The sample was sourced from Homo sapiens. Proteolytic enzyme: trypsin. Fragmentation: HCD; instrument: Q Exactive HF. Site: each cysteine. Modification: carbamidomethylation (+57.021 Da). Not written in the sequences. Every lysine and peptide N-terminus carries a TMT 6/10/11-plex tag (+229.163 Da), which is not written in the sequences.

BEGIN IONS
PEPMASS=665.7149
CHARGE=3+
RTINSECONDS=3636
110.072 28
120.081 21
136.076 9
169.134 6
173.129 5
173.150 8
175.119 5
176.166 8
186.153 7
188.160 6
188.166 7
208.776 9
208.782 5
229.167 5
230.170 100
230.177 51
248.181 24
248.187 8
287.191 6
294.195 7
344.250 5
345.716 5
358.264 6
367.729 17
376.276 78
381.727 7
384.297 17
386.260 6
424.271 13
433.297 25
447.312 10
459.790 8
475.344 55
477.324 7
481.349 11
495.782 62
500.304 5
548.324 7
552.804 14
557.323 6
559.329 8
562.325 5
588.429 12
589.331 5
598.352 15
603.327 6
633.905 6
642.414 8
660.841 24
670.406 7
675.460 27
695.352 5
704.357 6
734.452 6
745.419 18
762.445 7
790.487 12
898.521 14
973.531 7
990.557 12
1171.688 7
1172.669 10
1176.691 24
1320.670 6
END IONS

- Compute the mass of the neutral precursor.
  First m/z − 1.00728, then × 3: 1994.123 Da.

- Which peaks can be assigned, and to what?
  y1 376.276
y2 475.344
y3 588.429
y4 675.460
y5 790.487
b4 762.445
b4^2 381.727
b6 990.557
b6^2 495.782
b7^2 552.804
b8^2 603.327
b9 1320.670
b9^2 660.841
b10^2 704.357
y1-18 358.264
b3-17 598.352
b4-17 745.419
b6-17 973.531
b10-18^2 695.352
a4 734.452
imm F 120.081
intact tag 230.170

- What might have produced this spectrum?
  RQTFIDNTDSIVK
Certainty: almost certain

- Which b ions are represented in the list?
  b4, b6, b7, b8, b9 and b10.

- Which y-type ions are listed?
  y1, y2, y3, y4 and y5.

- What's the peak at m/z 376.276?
  The peak at m/z 376.276 is assigned to y1, which represents the last residue (K), charge 1+.

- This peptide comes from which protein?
  Ras GTPase-activating-like protein IQGAP2 (IQGAP2, Q13576), residues 714 to 726.